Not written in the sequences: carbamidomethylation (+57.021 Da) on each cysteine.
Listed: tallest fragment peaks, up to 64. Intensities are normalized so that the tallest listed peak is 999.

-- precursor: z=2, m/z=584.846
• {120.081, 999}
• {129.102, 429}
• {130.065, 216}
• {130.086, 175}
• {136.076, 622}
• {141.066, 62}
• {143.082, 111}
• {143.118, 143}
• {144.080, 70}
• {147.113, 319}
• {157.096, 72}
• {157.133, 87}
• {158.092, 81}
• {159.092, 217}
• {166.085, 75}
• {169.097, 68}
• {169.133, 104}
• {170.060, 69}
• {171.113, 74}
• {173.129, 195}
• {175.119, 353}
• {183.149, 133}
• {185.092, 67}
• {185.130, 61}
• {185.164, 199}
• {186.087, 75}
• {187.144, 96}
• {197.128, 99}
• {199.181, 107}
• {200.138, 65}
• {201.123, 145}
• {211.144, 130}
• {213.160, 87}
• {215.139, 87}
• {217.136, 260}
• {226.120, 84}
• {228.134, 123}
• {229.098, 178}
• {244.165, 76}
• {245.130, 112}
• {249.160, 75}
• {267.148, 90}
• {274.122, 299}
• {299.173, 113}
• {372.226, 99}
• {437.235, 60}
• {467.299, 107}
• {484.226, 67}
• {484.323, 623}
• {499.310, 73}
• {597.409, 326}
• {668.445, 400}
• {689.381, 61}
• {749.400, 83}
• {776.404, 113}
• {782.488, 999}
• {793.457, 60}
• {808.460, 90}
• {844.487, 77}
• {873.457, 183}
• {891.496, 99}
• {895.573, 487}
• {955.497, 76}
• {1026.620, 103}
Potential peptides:
  AAMLNALPIVR	high
Calculated mass: 1167.6798 Da
Intensity explained: 35%
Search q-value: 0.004
Measured neutral mass: 1167.677 Da
Fragment annotation:
y7	782.49
y4	484.32
y8	895.57
y6	668.45
y1	175.12
y5	597.41
b3	274.12
int(LNA)	299.17
b2	143.08
y4-NH3	467.30
y9	1026.62
y1-NH3	158.09
b5-NH3	484.23

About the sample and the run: Proteins were subjected to digestion with trypsin. MS instrument: Q Exactive HF | fragmentation: HCD.